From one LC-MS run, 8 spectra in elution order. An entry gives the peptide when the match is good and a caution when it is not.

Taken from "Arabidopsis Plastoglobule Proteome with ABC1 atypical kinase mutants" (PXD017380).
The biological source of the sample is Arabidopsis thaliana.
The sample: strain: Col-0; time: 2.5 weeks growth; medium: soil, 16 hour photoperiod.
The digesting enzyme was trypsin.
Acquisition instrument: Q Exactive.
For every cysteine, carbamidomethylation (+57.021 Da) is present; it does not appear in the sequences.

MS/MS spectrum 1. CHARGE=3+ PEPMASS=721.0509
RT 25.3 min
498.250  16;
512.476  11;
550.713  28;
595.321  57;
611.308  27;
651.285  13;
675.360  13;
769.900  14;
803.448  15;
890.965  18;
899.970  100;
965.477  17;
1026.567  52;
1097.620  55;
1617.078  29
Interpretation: FSKPYVDQVATTTKPHVDK
Conf.: 90%
Other contenders: none
Peak identities:
595.321: y5
890.965: y16-H2O(2+)
899.970: y16(2+)
965.477: b8
1026.567: y9

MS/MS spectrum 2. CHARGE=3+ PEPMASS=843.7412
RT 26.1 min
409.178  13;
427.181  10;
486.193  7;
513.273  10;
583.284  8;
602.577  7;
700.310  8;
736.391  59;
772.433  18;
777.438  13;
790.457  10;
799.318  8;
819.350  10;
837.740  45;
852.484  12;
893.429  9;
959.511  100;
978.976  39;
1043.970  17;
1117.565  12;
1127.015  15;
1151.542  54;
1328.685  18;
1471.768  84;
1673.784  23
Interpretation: QVDTENQNEPAESKPASETVDLK
Conf.: 60%
Other contenders: none of these (prob. 40%)
Peak identities:
427.181: b4-NH3
486.193: internal ENQN
736.391: y14(2+)
837.740: precursor-H2O(3+)
959.511: y9
978.976: y18(2+)
1127.015: b21-NH3(2+)
1151.542: y21(2+)
1471.768: y14

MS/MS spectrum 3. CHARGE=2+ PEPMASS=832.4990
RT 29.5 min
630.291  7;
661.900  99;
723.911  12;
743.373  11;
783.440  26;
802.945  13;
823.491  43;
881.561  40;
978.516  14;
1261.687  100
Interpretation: LLDGIRDPVITKPAR
Conf.: 60%
Other contenders: none of these (prob. 40%)
Peak identities:
661.900: y12(2+)
783.440: b7
823.491: precursor-H2O(2+)
881.561: y8

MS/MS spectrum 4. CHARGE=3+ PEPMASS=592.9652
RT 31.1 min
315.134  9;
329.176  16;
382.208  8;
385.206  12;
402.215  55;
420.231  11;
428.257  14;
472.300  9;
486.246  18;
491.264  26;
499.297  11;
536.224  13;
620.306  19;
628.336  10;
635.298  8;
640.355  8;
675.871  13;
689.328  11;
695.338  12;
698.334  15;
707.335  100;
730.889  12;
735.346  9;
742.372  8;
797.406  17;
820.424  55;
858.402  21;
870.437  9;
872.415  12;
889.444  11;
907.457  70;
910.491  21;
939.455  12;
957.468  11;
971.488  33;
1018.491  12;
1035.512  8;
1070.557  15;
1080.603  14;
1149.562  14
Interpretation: VSAGLAENQSLSEAWSK
Conf.: 99%
Other contenders: none
Peak identities:
315.134: internal AEN
402.215: y3-H2O
420.231: y3
428.257: b5
491.264: y4
499.297: b6
620.306: y5
628.336: b7
689.328: y6-H2O
707.335: y6
742.372: b8
820.424: y7
870.437: b9
889.444: y8-H2O
907.457: y8
939.455: b10-H2O
957.468: b10
1018.491: y9-NH3
1035.512: y9
1070.557: b11
1149.562: y10

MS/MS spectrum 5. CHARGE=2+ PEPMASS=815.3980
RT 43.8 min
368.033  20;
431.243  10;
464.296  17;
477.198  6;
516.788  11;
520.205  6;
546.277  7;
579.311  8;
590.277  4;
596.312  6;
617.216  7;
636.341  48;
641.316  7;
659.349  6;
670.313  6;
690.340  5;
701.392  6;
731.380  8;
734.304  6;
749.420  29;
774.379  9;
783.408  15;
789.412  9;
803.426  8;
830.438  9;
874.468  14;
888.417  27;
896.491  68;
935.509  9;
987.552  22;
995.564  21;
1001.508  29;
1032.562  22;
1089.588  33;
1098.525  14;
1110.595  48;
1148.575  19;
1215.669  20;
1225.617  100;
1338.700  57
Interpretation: SGM(ox)IDDVFIGDFLGK
Conf.: 99%
Other contenders: none
Peak identities:
464.296: y4
477.198: internal DDVF
520.205: b5
579.311: y5
617.216: b6-H2O
636.341: y6
734.304: b7
749.420: y7
896.491: y8
995.564: y9
1110.595: y10
1225.617: y11
1338.700: y12
Another precursor seems to contribute: DSPLDIIAINDTGGVK (2+, m/z 814.43): b6 641.316, y7 690.340, y8 803.426, y9 874.468, y10 987.552, y12 1215.669

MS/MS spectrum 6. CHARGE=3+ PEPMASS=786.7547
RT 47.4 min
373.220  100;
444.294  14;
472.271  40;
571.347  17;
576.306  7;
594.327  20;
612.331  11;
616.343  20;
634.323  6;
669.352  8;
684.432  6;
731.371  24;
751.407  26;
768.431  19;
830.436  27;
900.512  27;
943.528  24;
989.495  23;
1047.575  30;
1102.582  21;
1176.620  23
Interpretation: EAALNLGVLTAEEFDTLVVPEK
Conf.: 90%
Other contenders: none
Peak identities:
472.271: y4
571.347: y5
594.327: b6-H2O
612.331: b6
669.352: b7
684.432: y6
751.407: b8-NH3
768.431: b8
900.512: y8
1047.575: y9
1176.620: y10

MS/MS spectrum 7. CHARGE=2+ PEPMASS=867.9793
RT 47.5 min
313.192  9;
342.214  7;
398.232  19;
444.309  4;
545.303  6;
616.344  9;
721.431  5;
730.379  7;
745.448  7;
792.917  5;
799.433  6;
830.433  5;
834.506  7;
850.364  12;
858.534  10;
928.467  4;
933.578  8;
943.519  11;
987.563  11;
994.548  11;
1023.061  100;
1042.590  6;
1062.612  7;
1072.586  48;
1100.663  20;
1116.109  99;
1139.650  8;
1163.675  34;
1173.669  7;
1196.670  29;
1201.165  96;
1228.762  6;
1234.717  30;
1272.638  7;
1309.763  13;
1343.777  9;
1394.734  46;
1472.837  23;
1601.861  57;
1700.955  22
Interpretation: GVALCATEVITNLVFK
Conf.: 90%
Other contenders: none
Peak identities:
721.431: y6
834.506: y7
933.578: y8
1062.612: y9
1163.675: y10
1234.717: y11
1394.734: y12
Another precursor seems to contribute: AQGLSVGSSLVEEDKLELATELLAK (3+, m/z 867.48): y7 745.448, y8 858.534, y10 1100.663, y12 1343.777, y14 1601.861

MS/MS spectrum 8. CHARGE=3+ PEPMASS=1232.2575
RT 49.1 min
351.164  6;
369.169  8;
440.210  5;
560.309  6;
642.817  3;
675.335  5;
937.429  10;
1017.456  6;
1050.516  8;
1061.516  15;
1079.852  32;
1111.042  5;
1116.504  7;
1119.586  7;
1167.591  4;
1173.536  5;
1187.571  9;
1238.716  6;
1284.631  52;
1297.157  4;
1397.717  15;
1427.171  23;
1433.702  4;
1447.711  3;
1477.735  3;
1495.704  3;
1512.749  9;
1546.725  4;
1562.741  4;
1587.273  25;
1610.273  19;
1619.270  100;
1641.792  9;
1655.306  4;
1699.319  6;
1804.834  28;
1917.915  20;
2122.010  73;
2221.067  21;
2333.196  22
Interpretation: EVASAPSTVNM(ox)EELVGFLYEDLPHLFDDQGIDK
Conf.: 99%
Other contenders: none
Peak identities:
440.210: b5-H2O
560.309: y5
642.817: y11(2+)
675.335: y6
937.429: y8
1050.516: y9
1061.516: y18(2+)
1111.042: y19(2+)
1167.591: y20(2+)
1187.571: y10
1284.631: y11
1397.717: y12
1427.171: y24(2+)
1495.704: y13-NH3
1512.749: y13
1587.273: y28-CH4SO(2+)
1610.273: y28-H2O(2+)
1619.270: y28(2+)
1641.792: y14
1804.834: y15
1917.915: y16
2122.010: y18
2221.067: y19